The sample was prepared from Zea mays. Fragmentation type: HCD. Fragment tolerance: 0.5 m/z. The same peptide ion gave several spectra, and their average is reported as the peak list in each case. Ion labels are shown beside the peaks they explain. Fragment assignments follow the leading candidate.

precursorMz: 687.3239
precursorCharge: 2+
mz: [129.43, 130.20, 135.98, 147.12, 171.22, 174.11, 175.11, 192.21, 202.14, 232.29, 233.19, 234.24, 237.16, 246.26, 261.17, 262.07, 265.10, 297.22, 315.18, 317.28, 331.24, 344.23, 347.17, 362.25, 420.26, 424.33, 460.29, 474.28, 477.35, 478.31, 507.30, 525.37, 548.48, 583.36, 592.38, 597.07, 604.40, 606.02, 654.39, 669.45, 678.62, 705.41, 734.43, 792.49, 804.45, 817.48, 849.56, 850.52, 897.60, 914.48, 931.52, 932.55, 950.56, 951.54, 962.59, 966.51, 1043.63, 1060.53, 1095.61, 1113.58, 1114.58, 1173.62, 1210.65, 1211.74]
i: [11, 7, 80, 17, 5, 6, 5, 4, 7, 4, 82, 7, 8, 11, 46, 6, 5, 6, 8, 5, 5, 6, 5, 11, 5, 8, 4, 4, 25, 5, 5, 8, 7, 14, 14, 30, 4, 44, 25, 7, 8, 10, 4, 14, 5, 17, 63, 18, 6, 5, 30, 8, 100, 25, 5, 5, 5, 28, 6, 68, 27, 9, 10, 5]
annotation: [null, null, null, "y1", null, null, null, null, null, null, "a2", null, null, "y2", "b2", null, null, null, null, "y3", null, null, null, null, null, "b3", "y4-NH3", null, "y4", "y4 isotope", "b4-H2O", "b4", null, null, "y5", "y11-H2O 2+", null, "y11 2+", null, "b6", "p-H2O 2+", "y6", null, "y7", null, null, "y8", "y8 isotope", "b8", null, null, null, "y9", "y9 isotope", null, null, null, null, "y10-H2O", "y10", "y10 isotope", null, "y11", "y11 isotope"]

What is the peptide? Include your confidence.
  YPYTGSLDC(cam)AVK (0.99)

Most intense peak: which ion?
m/z 950.56 is y9: the last 9 residues (TGSLDCAVK), charge 1+.

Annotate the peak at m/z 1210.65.
The ion y11 accounts for m/z 1210.65: the last 11 residues (PYTGSLDCAVK), charge 1+.

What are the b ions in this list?
b2, b3, b4, b6 and b8.